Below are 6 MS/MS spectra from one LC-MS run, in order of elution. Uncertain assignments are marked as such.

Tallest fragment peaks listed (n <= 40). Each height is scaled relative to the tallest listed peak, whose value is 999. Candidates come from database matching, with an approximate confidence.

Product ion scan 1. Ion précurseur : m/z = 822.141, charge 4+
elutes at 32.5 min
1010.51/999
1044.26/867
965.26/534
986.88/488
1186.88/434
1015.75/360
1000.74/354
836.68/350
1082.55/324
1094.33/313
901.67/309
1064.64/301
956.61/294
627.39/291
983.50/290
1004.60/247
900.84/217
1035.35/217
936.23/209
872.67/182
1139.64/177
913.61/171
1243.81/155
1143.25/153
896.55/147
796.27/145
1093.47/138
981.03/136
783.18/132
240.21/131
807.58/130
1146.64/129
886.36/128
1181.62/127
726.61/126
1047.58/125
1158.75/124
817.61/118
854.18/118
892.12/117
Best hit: EQAGYDHLSVVSAQEYENRYESIYH[Carbamidomethyl]LK
How sure: tentative
Competing matches: EQAGYDHLSVVSAQE[Carbamidomethyl]YENRYESIYHLK - doubtful; EQAGYDHLSVVSAQEYE[Carbamidomethyl]NRYESIYHLK - doubtful
Same sequence; the site is what is uncertain.
Peak annotations for the first candidate: 836.68 [y12++]; 900.84 [y13++]; 965.26 [y14++]; 1000.74 [y15++]; 1044.26 [y16++]; 1093.47 [y17++]; 1143.25 [y18++]; 1186.88 [y19++]; 986.88 [y24+++]; 1010.51 [y25+++]; 726.61 [b19+++]; 892.12 [y13-H2O++]; 240.21 [b2-H2O]; 783.18 [b7-H2O]; 983.50 [b9-H2O]; 1082.55 [b10-H2O]; 1181.62 [b11-H2O]; 886.36 [a8]

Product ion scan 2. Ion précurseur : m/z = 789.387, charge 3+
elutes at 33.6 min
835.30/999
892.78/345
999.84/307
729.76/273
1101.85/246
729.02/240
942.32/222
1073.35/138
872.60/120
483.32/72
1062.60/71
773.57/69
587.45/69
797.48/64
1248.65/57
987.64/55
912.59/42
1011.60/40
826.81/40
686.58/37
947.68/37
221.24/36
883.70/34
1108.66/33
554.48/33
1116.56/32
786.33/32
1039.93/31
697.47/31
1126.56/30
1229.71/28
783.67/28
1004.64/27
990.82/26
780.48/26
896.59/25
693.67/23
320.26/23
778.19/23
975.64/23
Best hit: YGFDVDPDARIEDVSVGVQQR selected as M+1
How sure: confident
Peak annotations: 587.45 [y5]; 686.58 [y6]; 773.57 [y7]; 872.60 [y8]; 987.64 [y9]; 1116.56 [y10]; 1229.71 [y11]; 693.67 [y12++]; 729.02 [y13++]; 835.30 [y15++]; 892.78 [y16++]; 942.32 [y17++]; 999.84 [y18++]; 1073.35 [y19++]; 1101.85 [y20++]; 221.24 [b2]; 483.32 [b4]; 697.47 [b6]; 883.70 [y16-H2O++]

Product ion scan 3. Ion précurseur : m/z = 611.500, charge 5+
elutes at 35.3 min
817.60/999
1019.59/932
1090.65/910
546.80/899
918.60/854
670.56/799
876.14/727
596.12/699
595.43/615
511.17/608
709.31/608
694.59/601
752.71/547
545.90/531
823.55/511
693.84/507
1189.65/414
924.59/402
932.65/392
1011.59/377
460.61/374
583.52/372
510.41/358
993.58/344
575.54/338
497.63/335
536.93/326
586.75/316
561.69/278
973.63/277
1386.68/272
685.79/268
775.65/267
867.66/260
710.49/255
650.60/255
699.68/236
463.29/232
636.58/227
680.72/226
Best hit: KHVEDTLTSMEDYSGGIVATTFSSHIAR selected as M+1
How sure: confident
Peak annotations: 583.52 [y5]; 670.56 [y6]; 817.60 [y7]; 918.60 [y8]; 1019.59 [y9]; 510.41 [y9++]; 1090.65 [y10]; 545.90 [y10++]; 1189.65 [y11]; 680.72 [y13++]; 709.31 [y14++]; 752.71 [y15++]; 823.55 [b7]; 924.59 [b8]; 1011.59 [b9]; 636.58 [b11++]; 1386.68 [b12]; 693.84 [b12++]; 775.65 [b13++]; 876.14 [b16++]; 932.65 [b17++]; 993.58 [b9-H2O]

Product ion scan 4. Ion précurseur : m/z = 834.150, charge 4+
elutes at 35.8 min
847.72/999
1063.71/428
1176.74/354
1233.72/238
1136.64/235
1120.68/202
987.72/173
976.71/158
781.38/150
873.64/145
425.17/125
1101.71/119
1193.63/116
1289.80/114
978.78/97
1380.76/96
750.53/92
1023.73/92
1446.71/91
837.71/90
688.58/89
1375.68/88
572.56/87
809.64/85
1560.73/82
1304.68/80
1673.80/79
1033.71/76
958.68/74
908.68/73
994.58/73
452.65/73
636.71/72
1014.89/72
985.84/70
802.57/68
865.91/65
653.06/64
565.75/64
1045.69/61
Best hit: ASAFTDYHGGEPAAANIQD[Carbamidomethyl]AILSEPNAIYNR
How sure: tentative
Competing matches: ASAFTDYHGGEPAAANIQDAILSE[Carbamidomethyl]PNAIYNR - doubtful
Same sequence; the site is what is uncertain.
Peak annotations for the first candidate: 750.53 [y6]; 847.72 [y7]; 976.71 [y8]; 1063.71 [y9]; 1176.74 [y10]; 1136.64 [b11]; 1233.72 [b12]; 1304.68 [b13]; 653.06 [b13++]; 1375.68 [b14]; 688.58 [b14++]; 1446.71 [b15]; 1560.73 [b16]; 1673.80 [b17]; 837.71 [b17++]; 987.72 [b19++]; 958.68 [y8-H2O]; 1045.69 [y9-H2O]; 978.78 [b19-H2O++]; 1289.80 [y11 or y24++]

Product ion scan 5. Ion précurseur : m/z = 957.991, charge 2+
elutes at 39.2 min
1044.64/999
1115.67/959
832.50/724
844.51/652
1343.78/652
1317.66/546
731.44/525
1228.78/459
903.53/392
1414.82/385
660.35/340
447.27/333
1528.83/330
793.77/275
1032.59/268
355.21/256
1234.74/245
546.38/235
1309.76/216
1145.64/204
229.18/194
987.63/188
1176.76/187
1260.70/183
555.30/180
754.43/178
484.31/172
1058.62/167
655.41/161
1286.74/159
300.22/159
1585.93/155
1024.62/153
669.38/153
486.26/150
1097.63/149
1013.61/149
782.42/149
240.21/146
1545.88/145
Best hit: GTVENADLASLLANVGD[Carbamidomethyl]AK
How sure: leaning
Peak annotations: 447.27 [y4]; 546.38 [y5]; 660.35 [y6]; 731.44 [y7]; 844.51 [y8]; 1044.64 [y10]; 1115.67 [y11]; 1228.78 [y12]; 1343.78 [y13]; 1414.82 [y14]; 1528.83 [y15]; 1097.63 [y11-H2O]; 240.21 [b3-H2O]; 484.31 [b5-NH3]; 555.30 [b6-NH3]; 669.38 [b7-H2O]; 782.42 [b8-H2O]

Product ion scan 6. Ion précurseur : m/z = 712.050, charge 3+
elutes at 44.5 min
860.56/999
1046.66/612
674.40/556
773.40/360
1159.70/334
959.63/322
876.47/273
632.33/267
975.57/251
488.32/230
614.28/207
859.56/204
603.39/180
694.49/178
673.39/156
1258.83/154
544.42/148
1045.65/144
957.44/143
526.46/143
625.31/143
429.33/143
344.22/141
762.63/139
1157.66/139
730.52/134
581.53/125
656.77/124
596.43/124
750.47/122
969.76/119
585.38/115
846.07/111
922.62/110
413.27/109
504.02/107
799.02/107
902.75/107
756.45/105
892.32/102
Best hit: TSESAGVPFVISVSVAN[Deamidated]SILR
How sure: fairly confident
Peak annotations: 488.32 [y4]; 603.39 [y5]; 674.40 [y6]; 773.40 [y7]; 860.56 [y8]; 959.63 [y9]; 1046.66 [y10]; 1159.70 [y11]; 1258.83 [y12]; 632.33 [b7]; 876.47 [b9]; 975.57 [b10]; 585.38 [y5-H2O]; 756.45 [y7-NH3]; 694.49 [y13-H2O++]; 614.28 [b7-H2O]; 1157.66 [b12-H2O]

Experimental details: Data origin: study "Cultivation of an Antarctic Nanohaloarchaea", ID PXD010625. Cell pellet bead-beaten in RIPA buffer; proteins separated on 3-8% Tris-acetate gel, silver-stained, sliced by size range, reduced, alkylated, trypsin-digested in gel; nanoLC-MS/MS on Orbitrap Fusion Lumos. Digestion enzyme: trypsin. Instrument: Orbitrap Fusion Lumos. Fragment tolerance: 0.5 m/z.